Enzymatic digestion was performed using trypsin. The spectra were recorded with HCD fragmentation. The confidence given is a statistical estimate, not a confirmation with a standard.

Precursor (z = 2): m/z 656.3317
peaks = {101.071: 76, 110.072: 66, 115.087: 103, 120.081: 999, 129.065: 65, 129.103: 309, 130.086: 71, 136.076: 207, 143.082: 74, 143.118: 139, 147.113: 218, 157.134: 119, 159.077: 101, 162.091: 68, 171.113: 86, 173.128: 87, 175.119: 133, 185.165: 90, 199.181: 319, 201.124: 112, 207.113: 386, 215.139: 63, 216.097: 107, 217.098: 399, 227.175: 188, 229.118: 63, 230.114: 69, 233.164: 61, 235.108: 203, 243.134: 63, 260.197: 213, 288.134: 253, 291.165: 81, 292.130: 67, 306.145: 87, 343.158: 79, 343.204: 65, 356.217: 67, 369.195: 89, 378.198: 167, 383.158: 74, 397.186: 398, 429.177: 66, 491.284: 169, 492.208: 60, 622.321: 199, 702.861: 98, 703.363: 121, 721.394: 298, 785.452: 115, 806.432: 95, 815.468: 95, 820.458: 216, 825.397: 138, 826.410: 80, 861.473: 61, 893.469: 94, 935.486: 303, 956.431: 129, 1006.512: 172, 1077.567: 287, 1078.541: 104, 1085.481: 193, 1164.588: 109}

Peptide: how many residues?
13 residues in total.

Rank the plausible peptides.
FSAADVVMLSGSK (confident)

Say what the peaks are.
115.087 = internal AA-CO, 120.081 = Imm-F, 129.103 = y1-H2O, 130.086 = y1-NH3, 143.082 = internal AA, 147.113 = y1, 159.077 = internal SA, 173.128 = internal LS-CO, 201.124 = internal LS, 207.113 = a2, 217.098 = b2-H2O, 230.114 = internal SAA, 235.108 = b2, 288.134 = b3-H2O, 291.165 = y3, 306.145 = b3, 378.198 = y4, 491.284 = y5, 492.208 = b5, 622.321 = y6, 721.394 = y7, 820.458 = y8, 935.486 = y9, 1006.512 = y10, 1077.567 = y11, 1164.588 = y12

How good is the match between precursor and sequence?
Calc. m/z 656.3343, error -4.0 ppm.